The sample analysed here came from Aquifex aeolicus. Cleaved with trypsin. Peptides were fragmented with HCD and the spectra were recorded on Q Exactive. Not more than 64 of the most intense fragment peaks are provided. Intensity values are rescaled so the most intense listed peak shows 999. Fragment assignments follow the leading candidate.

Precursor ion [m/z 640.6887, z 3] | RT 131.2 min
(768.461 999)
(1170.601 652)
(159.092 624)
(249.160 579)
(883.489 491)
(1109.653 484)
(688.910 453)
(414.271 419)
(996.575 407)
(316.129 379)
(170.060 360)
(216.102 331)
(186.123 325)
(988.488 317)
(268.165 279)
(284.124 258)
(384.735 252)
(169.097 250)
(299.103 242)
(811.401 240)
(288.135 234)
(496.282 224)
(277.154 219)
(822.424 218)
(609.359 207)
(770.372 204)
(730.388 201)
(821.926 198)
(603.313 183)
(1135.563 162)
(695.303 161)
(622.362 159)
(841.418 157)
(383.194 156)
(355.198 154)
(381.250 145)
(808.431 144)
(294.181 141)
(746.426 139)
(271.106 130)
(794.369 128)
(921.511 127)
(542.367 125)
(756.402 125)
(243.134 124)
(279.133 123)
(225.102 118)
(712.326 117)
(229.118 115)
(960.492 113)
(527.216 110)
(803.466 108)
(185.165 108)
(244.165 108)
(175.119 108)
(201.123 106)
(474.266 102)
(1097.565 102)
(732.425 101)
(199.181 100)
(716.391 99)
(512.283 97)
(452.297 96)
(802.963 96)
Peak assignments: 159.092 is W immonium, 268.165 is int PAV, 284.124 is int DPA, 288.135 is a(2), 316.129 is b(2), 355.198 is int PEK, 381.250 is int PAVL, 383.194 is int DPAV, 384.735 is y(7)++, 414.271 is y(4), 542.367 is y(5), 609.359 is int PAVLID, 688.910 is y(13)++, 712.326 is b(6), 746.426 is y(14)++, 768.461 is y(7), 802.963 is y(15)++, 803.466 is y(15)++ iso1, 811.401 is b(7), 883.489 is y(8), 996.575 is y(9), 1109.653 is y(10)
Top candidate: WEIDPAVLIDPEKPAVK (confidence 99%)
Modified residues: none | Calculated mass: 1919.0404 Da | Precursor error: +2.0 ppm | Protein: UvrABC system protein A (uvrA, O66911) | Location: 285-301 | Taxon: Aquifex aeolicus | Order not shown by the fragments: W1-E2, P5-A6, P11-E12, P14-K17